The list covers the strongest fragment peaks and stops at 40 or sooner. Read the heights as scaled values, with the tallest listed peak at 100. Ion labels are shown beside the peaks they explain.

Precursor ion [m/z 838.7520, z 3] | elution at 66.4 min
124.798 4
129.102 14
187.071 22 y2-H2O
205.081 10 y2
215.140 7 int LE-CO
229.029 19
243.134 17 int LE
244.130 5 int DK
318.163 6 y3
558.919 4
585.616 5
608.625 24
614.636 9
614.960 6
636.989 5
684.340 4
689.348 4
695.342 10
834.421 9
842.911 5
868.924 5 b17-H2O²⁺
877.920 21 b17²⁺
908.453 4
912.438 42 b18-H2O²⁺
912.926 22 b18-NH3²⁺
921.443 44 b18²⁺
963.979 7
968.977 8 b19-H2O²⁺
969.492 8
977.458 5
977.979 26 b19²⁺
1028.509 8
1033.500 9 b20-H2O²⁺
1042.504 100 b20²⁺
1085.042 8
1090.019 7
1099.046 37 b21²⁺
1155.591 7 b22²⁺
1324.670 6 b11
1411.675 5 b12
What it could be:
1. KWNTEDKVSHVSTGGGASLELLEG, probability 90%
Monoisotopic mass: 2513.2398 Da
Precursor mass error: -2.2 ppm
Bond coverage: 8 of 23
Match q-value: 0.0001
Order not fixed by the main ion series: K1-V11, T13-A17, E23-G24

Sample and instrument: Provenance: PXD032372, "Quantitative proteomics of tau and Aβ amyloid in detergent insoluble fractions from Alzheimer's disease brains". Material from Homo sapiens was analysed. Sarkosyl-insoluble pellets from frontal cortex of Alzheimer's disease brains were analysed by quantitative proteomics to measure amyloid-beta and tau peptides and their modifications. All runs are from AD brains; there is no control group. Sample details: material: frontal cortex; clinical group: Alzheimer's disease. Digested with Lys-N. Instrument used: Orbitrap Eclipse. Fragmentation used: HCD.